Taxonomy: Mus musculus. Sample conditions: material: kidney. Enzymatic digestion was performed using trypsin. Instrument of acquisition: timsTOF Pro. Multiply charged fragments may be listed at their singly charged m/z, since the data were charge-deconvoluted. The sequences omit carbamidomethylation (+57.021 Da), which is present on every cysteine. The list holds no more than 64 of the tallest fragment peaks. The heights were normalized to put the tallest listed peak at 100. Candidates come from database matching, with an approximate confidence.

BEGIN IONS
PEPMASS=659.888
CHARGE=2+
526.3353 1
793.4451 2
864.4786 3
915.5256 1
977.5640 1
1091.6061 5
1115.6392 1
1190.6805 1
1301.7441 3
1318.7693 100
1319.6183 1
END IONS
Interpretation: KVNLAELFK[Lactyl]GK [40%]
Explained peaks:
- y6, 793.4451
- y7, 864.4786
- y8, 977.5640
- y9, 1091.6061
- y10, 1190.6805
- b5, 526.3353
- b8, 915.5256
- b9, 1115.6392
- p, 1318.7693